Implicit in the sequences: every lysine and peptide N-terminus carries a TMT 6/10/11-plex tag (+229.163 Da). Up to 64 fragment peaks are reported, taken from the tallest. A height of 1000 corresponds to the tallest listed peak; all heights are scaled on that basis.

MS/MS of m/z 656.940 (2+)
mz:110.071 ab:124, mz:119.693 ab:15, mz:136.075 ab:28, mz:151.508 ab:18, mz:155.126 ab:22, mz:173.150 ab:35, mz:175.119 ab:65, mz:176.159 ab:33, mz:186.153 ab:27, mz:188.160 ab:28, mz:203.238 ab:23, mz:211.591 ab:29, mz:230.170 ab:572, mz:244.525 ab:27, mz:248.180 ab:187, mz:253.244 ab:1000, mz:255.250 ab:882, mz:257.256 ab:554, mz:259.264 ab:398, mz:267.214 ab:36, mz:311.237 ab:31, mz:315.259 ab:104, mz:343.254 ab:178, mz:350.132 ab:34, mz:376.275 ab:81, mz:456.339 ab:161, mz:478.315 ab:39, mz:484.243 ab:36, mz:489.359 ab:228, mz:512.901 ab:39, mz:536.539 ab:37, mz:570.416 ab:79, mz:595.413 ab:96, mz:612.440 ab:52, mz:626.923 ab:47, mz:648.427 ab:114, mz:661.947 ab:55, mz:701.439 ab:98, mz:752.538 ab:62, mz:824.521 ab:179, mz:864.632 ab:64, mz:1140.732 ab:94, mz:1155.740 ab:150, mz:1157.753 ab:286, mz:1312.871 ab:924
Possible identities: {"LIRPDLK": 0.95}
Chemical formula: C55[13C]8H111N13[15N]2O14; Calculated mass: 1311.8644 Da; Precursor neutral mass: 1311.865 Da; Order not shown by the fragments: P4-D5
Labelled peaks:
376.275	y1
489.359	y2
701.439	y4
343.254	b1
456.339	b2
612.440	b3
824.521	b5
595.413	b3-NH3
315.259	a1
648.427	prec-NH3++
1312.871	prec
230.170	tag ion

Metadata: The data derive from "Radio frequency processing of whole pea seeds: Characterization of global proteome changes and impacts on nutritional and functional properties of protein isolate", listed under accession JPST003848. Organism: Lathyrus oleraceus subsp. oleraceus. Enzyme used for proteolysis: trypsin. Run on Q Exactive.